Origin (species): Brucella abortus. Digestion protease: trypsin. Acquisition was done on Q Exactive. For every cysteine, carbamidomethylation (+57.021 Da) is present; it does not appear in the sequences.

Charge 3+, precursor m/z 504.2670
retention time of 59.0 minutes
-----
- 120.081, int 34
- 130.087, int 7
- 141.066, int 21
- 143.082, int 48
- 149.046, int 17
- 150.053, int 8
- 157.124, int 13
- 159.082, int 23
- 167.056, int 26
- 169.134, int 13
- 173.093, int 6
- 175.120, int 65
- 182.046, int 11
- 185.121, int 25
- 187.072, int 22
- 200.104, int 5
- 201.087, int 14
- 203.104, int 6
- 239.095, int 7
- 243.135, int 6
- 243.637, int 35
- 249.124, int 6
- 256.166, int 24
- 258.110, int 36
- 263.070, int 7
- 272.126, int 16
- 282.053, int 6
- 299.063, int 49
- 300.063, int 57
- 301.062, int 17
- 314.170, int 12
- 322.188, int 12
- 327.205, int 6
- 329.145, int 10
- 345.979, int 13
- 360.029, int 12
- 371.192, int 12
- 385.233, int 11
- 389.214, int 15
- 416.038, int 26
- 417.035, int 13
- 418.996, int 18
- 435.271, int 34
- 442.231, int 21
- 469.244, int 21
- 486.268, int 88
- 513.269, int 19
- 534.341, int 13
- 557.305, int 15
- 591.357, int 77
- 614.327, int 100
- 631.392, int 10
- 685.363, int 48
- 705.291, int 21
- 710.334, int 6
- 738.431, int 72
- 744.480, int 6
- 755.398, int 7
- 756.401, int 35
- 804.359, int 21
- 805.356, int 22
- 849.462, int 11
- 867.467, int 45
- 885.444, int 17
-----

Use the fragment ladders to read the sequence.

Neutral mass 1509.779 Da (precursor m/z 504.2670, 3+).

y ladder, starting at 19.018 for water plus a proton, read from the C-terminus:
y1 175.120: +156.102 = R
y3 389.214: +214.094 = a mass that would fit D + V
y4 486.268: +97.054 = P
y5 557.305: +71.037 = A
y6 614.327: +57.022 = G
y7 685.363: +71.036 = A
y8 756.401: +71.038 = A
y9 885.444: +129.043 = E
Interval from the last y ion to the full peptide (MH+): 625.34 = a gap of unknown composition

b series, read from the N-terminus, beginning at a proton (1.007):
b(n) 187.072: +186.065 = a mass that would fit W, or A + D, or E + G
b(n) 258.110: +71.038 = A
b(n) 371.192: +113.082 = L/I
b(n) 442.231: +71.039 = A
b(n) 513.269: +71.038 = A
b(n) 755.398: +242.129 = a mass that would fit E + L/I, or K + N

Given the precursor mass, the b ion at 513.269 and the y ion at 885.444 break bonds that are 113.08 apart: L/I

So far the sequence reads [186.065 Da]ALAALEAAGAP[214.094 Da]R, with masses in place of the unread parts. Each L may be isoleucine.

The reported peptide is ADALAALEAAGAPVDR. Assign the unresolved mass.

186.065 = AD (calculated 186.064)
214.094 = VD (calculated 214.095)
The peptide's calculated mass is 1509.779 Da.

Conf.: 0.99
Interpreted peaks:
614.327: y6
486.268: y4
175.120: y1
685.363: y7
258.110: b3
756.401: y8
243.637: y4(2+)
256.166: int. ALA
187.072: b2
469.244: y4-NH3
442.231: b5
513.269: b6
885.444: y9
272.126: int. EAA
557.305: y5
389.214: y3
371.192: b4
314.170: int. ALE
329.145: int. EAAG
755.398: b8
327.205: int. ALAA
200.104: int. AAG